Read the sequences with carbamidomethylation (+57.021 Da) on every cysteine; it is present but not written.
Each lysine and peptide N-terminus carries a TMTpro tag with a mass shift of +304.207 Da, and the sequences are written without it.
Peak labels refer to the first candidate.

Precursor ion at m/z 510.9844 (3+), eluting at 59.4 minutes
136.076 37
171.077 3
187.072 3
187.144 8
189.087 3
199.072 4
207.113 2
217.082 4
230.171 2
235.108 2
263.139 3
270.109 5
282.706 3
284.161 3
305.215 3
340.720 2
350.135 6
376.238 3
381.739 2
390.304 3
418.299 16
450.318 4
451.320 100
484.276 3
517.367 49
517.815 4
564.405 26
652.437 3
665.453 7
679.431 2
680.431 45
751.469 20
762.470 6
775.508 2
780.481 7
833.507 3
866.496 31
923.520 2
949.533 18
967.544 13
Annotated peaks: [(451.320, "y1+"), (564.405, "y2+"), (282.706, "y2++"), (665.453, "y3+"), (780.481, "y4+"), (418.299, "b1+"), (517.367, "b2+"), (680.431, "b3+"), (751.469, "b4+"), (866.496, "b5+"), (967.544, "b6+"), (762.470, "y4-H2O+"), (381.739, "y4-H2O++"), (833.507, "y5-H2O+"), (949.533, "b6-H2O+"), (390.304, "a1+"), (652.437, "a3+"), (187.072, "internal AD"), (189.087, "internal DT-CO"), (199.072, "internal DT-H2O"), (207.113, "internal YA-CO"), (217.082, "internal DT"), (235.108, "internal YA"), (263.139, "internal VY"), (350.135, "internal YAD"), (136.076, "imm. Y"), (305.215, "tag ion")]
Leading candidate: LVYADTIK
Match confidence: 99%
Modified residues: only the fixed ones
Elemental formula: C59[13C]14H121N11[15N]4O19
Calculated mass: 1529.9314 Da
Bond coverage: 7 of 7
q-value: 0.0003
From protein: Acyl-coenzyme A thioesterase 11 (Acot11, Q8VHQ9)
Measured neutral mass: 1529.931 Da
Stretches of unproven order: none

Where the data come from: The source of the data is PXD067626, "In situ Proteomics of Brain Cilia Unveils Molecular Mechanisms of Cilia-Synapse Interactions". Origin (species): Mus musculus. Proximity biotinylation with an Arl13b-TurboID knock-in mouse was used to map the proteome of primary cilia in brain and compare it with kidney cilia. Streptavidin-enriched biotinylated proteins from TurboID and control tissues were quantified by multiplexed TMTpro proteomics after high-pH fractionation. Digestion was done with trypsin. Fragmented by HCD.